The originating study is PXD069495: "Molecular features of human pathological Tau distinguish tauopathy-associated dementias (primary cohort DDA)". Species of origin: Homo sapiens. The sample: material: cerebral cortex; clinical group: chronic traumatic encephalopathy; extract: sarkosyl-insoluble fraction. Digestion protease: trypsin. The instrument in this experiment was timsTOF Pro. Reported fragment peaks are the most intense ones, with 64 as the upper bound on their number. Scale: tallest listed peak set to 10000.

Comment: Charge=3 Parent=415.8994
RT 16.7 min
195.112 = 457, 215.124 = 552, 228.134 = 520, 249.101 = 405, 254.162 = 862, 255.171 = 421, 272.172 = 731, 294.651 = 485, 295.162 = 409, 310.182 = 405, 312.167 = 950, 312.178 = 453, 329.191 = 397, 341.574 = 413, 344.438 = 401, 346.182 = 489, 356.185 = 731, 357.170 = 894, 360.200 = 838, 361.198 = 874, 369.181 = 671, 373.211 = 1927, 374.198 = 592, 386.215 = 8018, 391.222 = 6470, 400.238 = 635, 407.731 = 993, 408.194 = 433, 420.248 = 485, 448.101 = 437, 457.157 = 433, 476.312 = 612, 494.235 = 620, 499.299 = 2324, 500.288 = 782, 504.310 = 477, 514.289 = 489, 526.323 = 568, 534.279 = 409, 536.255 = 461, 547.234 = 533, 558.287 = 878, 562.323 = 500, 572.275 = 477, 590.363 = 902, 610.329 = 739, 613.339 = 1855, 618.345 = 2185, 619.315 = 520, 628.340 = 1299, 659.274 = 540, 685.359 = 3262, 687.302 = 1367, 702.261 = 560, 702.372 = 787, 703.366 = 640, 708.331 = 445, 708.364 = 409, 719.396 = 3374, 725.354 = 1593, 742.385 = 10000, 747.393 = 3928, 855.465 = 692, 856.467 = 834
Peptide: RPHIGGELGGPR
ID confidence: firm
Other contenders: none
Mods: none
Chemical formula: C53H88N20O15
Theoretical neutral mass: 1244.6738 Da
Neutral mass: 1244.676 Da
Order taken from the database: R1-P2, P11-R12
Fragment assignments: internal-IGG (228.134) | b2 (254.162) | y2 (272.172) | y3-NH3 (312.167) | y3 (329.191) | y4-NH3 (369.181) | b3-H2O (373.211) | b7++ (374.198) | y4 (386.215) | b3 (391.222) | a4 (476.312) | y5 (499.299) | b4 (504.310) | y6-H2O (610.329) | b6 (618.345) | y6 (628.340) | y7 (685.359) | a7 (719.396) | y8-NH3 (725.354) | y8 (742.385) | b7 (747.393) | y9 (855.465)